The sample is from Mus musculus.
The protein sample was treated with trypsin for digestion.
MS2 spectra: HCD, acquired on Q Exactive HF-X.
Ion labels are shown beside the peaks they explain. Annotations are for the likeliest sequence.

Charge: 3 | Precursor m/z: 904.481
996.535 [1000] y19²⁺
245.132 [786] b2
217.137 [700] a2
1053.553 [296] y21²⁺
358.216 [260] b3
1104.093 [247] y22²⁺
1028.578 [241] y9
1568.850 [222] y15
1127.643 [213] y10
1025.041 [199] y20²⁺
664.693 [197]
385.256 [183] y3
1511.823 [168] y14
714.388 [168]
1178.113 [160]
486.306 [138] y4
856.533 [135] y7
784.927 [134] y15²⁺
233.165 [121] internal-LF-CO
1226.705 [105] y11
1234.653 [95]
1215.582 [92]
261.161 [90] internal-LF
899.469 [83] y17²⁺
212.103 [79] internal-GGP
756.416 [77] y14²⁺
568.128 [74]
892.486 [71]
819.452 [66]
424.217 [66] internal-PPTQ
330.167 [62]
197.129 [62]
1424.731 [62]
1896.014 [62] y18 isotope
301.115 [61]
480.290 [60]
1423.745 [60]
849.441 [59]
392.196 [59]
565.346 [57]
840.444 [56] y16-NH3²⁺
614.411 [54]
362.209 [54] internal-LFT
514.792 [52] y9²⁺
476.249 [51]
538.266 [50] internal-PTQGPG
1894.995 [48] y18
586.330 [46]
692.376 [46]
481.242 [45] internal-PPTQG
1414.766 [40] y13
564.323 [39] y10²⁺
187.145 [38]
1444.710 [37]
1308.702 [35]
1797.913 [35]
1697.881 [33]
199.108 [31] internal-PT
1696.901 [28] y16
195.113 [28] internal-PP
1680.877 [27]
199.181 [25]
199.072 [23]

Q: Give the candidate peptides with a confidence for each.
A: IMLFTGGPPTQGPGMVVGDELKTPIR
Reliability: very strong, 99%